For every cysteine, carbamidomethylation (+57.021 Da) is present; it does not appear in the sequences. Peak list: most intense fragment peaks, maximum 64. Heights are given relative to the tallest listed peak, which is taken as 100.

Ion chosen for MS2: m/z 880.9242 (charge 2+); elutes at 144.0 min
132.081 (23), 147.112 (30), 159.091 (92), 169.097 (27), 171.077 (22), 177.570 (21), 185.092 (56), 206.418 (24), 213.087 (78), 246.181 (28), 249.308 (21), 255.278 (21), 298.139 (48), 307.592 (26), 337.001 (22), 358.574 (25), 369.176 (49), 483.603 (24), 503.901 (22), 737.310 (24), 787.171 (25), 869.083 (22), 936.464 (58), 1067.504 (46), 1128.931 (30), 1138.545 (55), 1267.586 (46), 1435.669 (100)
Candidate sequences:
#1 DPLPAEAMGEIFEDVK, probability 0.99
Modified residues: none; Theoretical neutral mass: 1759.8339 Da; Cleavages seen: 8 of 15; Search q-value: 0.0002; Protein: Alanine--glyoxylate aminotransferase 2, mitochondrial (AGXT2, A0A671W0J8); Observed mass: 1759.834 Da
Annotation: 147.11 y1; 169.10 int(PA); 185.09 a2; 213.09 b2; 246.18 y2; 298.14 int(PAE); 369.18 int(PAEA); 936.46 y8; 1067.50 y9; 1138.55 y10; 1267.59 y11; 1435.67 y13

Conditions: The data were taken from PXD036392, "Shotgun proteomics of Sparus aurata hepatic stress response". Organism: Sparus aurata. Protein cleavage by trypsin. The instrument in this experiment was Q Exactive.